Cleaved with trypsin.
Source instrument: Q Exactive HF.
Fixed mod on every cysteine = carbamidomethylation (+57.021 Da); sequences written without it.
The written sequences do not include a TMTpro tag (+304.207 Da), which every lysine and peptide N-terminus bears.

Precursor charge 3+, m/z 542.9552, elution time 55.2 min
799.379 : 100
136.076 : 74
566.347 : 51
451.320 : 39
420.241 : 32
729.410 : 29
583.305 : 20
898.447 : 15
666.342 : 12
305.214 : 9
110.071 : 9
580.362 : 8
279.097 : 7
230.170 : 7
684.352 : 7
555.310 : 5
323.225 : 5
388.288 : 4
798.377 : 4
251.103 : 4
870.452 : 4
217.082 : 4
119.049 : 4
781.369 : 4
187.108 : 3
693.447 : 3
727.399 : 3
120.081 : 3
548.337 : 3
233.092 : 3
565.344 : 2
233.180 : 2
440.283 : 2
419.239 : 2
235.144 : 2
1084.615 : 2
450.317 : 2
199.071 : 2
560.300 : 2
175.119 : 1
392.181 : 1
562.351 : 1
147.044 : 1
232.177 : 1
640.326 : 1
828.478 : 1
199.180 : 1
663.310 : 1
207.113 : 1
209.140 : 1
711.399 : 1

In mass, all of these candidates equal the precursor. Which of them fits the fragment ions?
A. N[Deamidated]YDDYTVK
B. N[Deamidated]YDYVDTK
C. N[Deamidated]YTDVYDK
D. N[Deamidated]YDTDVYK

Option C. The b and y ion matches total 3 for A, 3 for B, 9 for C and 5 for D.

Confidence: very high, 99%
Fragment annotation: 451.320 -> y1, 566.347 -> y2, 729.410 -> y3, 828.478 -> y4, 420.241 -> b1, 583.305 -> b2, 684.352 -> b3, 799.379 -> b4, 898.447 -> b5, 548.337 -> y2-H2O, 711.399 -> y3-H2O, 666.342 -> b3-H2O, 781.369 -> b4-H2O, 555.310 -> a2, 870.452 -> a5, 199.071 -> int. TD-H2O, 217.082 -> int. TD, 251.103 -> int. YD-CO, 279.097 -> int. YD, 136.076 -> imm Y, 305.214 -> whole tag